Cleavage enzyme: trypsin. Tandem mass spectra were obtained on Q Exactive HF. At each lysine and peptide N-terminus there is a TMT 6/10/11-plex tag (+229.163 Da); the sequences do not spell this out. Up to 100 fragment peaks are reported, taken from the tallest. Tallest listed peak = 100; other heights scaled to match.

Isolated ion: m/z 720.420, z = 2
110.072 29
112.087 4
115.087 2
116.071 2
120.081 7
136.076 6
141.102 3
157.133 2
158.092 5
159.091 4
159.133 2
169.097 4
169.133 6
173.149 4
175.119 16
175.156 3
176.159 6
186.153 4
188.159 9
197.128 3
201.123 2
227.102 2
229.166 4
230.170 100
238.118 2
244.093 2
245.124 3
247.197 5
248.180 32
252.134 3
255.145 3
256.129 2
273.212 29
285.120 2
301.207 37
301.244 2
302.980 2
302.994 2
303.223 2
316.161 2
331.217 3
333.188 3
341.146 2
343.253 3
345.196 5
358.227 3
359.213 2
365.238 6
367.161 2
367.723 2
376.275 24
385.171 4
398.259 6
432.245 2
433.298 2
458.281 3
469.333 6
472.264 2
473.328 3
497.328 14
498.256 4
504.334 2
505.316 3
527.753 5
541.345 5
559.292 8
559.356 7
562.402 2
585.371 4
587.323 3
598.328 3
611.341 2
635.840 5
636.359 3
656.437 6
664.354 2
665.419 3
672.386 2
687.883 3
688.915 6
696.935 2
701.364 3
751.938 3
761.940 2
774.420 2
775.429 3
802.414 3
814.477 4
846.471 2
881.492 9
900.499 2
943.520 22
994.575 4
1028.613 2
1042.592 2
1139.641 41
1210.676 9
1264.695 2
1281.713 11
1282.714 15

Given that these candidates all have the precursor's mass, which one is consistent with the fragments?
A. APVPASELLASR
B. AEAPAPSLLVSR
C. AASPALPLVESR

Candidate A, APVPASELLASR. Matches among the b and y ions: 15 for A, 3 for B and 3 for C.

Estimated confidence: 0.99
Fragment ions: 175.119 y1, 333.188 y3, 559.356 y5, 775.429 y7, 846.471 y8, 943.520 y9, 472.264 y9++, 1042.592 y10, 1139.641 y11, 301.207 b1, 398.259 b2, 497.328 b3, 665.419 b5, 881.492 b7, 994.575 b8, 158.092 y1-NH3, 245.124 y2-NH3, 316.161 y3-NH3, 541.345 y5-H2O, 273.212 a1, 469.333 a3, 238.118 int(PAS-H2O), 256.129 int(PAS), 385.171 int(PASE), 498.256 int(PASEL), 611.341 int(PASELL), 112.087 R-NH3 immonium, 230.170 intact tag